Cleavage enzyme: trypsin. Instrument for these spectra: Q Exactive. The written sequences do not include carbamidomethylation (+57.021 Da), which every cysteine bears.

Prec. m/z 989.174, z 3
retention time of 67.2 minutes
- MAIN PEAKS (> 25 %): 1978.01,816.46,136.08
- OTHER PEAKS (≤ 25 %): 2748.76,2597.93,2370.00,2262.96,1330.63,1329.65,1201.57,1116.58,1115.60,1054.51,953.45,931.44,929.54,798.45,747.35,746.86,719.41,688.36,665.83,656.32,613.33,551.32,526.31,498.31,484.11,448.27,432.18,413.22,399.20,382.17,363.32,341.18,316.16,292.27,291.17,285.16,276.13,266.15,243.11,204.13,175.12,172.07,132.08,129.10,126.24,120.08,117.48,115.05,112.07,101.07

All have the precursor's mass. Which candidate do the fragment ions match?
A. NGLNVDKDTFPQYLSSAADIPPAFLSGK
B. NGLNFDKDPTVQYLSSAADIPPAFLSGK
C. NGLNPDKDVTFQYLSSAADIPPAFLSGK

C (NGLNPDKDVTFQYLSSAADIPPAFLSGK).

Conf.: 99%
Peaks accounted for: 816.46 y_8; 136.08 Y immonium; 120.08 F immonium; 285.16 b_3; 1329.65 b_12; 413.22 int(PPAF); 172.07 b_2; 953.45 b_9; 929.54 y_9; 613.33 int(PPAFLS); 798.45 y_8-H2O; 1115.60 y_11; 399.20 b_4; 276.13 int(FQ); 719.41 y_7; 551.32 y_5; 1054.51 b_10; 291.17 y_3; 266.15 int(PPA); 101.07 Q immonium; 746.86 b_13++; 1201.57 b_11; 656.32 b_12-H2O++; 204.13 y_2; 341.18 int(PDK); 316.16 int(PAF); 382.17 b_4-NH3